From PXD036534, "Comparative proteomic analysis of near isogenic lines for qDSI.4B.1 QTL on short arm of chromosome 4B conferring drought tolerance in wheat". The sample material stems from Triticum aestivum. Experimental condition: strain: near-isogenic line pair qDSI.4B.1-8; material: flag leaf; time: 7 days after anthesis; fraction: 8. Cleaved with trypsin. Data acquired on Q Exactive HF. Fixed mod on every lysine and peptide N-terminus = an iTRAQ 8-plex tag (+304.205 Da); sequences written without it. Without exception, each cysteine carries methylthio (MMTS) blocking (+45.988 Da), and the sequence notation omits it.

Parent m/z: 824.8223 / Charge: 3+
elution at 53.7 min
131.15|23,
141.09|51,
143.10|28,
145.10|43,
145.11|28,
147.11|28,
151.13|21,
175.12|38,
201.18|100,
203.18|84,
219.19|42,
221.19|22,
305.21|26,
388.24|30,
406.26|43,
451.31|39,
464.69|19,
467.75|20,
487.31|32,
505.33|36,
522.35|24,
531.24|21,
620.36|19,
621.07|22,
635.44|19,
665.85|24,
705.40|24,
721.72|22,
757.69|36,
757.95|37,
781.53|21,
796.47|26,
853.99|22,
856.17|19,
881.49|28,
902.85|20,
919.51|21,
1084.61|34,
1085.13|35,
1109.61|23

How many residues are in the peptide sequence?
Peptide length = 14 residues.

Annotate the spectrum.
305.21 intact tag; 406.26 b1; 451.31 y1; 487.31 b2-H2O; 505.33 b2; 522.35 y2; 796.47 b9^2+; 853.99 b10^2+; 881.49 y5; 919.51 b11^2+; 1109.61 y7

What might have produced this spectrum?
TVVQAQKLDDMLAK - 0.99

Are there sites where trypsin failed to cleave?
Count: 1. Location: after K7.

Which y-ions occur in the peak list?
y1, y2, y5 and y7.

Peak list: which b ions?
b1, b2, b9, b10 and b11.

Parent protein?
adenylate kinase (LOC123167186, A0A3B6TUN6), residues 117 to 130 (other genes whose proteins hold it: 2).